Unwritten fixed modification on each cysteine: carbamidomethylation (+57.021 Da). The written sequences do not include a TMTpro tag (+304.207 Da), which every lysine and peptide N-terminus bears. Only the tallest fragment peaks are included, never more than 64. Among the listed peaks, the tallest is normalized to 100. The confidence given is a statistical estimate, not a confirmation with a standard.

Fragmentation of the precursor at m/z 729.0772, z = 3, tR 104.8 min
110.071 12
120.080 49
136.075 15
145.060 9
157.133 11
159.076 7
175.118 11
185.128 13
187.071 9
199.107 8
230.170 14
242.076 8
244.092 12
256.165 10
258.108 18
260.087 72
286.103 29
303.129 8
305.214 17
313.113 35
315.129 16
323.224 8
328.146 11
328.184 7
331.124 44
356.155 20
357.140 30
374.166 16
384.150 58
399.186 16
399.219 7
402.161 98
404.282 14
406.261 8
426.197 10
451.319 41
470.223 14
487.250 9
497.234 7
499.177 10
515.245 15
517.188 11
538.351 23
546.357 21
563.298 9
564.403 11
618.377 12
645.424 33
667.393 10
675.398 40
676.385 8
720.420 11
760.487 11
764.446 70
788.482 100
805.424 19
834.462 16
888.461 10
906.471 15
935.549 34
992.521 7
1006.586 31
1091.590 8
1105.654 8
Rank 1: VVDGIFAVCGVPESK
Match probability: 0.99
Calculated mass: 2184.2110 Da
Precursor error: -0.5 ppm
Matched intensity: 34%
From protein: Histidine--tRNA ligase, mitochondrial (Hars2, Q99KK9)
Residues: 216-230
Organism: Mus musculus
Neutral mass: 2184.210 Da
Identified fragments: immonium F at 120.080 | tag ion at 305.214 | b1 at 404.282 | y1 at 451.319 | y2 at 538.351 | b3 at 618.377 | y3 at 667.393 | b4 at 675.398 | a5 at 760.487 | y4 at 764.446 | b5 at 788.482 | b6 at 935.549 | b7 at 1006.586 | b8 at 1105.654

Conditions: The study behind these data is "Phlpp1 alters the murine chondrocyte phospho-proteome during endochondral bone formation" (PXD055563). The material is from Mus musculus. Proteins were cut into peptides with trypsin. MS used: Orbitrap Fusion Lumos.